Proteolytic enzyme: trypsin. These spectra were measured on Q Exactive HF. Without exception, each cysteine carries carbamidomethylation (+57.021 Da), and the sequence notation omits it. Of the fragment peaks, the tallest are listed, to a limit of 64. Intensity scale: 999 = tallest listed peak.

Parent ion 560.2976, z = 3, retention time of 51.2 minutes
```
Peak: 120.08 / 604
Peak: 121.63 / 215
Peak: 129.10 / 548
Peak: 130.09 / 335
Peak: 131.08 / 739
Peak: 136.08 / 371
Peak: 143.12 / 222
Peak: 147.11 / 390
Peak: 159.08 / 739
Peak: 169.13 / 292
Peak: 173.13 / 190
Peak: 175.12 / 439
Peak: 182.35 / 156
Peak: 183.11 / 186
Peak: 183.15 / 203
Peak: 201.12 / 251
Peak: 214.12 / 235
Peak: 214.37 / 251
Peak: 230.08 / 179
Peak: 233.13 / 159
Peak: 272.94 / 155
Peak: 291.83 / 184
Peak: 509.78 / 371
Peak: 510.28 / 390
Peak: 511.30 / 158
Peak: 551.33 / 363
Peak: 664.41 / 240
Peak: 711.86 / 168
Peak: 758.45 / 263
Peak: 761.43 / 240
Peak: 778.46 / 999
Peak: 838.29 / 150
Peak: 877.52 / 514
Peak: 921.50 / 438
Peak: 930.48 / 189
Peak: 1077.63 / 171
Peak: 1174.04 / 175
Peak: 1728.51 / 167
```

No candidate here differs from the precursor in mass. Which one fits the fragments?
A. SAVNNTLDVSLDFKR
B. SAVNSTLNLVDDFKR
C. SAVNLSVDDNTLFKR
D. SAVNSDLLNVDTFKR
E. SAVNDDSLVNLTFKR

E; SAVNDDSLVNLTFKR. Matches among the b and y ions: 2 for A, 2 for B, 4 for C, 3 for D and 7 for E.

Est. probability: 99%
Matched peaks:
m/z 175.12: y1
m/z 551.33: y4
m/z 664.41: y5
m/z 778.46: y6
m/z 877.52: y7
m/z 1077.63: y9
m/z 159.08: b2
m/z 761.43: y6-17
m/z 131.08: a2
m/z 173.13: internal-SL-28
m/z 183.11: internal-SL-18
m/z 201.12: internal-SL
m/z 214.12: internal-VN
m/z 230.08: internal-ND
m/z 120.08: Imm-F